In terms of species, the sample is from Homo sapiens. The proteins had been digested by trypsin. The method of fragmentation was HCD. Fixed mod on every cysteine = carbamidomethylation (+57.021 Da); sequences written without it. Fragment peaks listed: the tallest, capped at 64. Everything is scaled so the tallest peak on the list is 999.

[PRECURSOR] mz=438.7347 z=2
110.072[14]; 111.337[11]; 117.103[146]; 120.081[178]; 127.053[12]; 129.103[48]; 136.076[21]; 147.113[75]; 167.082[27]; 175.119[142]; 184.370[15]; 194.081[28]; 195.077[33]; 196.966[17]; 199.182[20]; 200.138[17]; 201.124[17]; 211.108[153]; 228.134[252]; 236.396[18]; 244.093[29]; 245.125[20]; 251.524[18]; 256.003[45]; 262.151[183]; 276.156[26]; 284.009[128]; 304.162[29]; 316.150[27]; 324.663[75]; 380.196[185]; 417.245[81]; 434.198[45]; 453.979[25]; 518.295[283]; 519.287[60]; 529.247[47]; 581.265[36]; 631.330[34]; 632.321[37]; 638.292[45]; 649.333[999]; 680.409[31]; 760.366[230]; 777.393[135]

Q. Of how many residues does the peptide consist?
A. Residues: 7.

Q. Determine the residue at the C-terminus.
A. It is arginine (R).

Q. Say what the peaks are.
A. 175.119 (y1 +R), 304.162 (y2 +E), 417.245 (y3 +L), 518.295 (y4 +T), 649.333 (y5 +M), 777.393 (y6 +Q), 228.134 (b2 +VQ), 631.330 (y5-H2O), 760.366 (y6-NH3), 380.196 (y6-H2O++), 211.108 (b2-NH3), 200.138 (a2)

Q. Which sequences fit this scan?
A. VQMTLER
Probability: 0.99

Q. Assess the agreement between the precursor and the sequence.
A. A theoretical m/z of 438.7340 puts the error at +1.5 ppm.

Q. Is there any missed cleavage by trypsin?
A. The peptide contains none.

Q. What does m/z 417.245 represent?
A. At m/z 417.245: y3, corresponding to the last 3 residues (LER), charge 1+.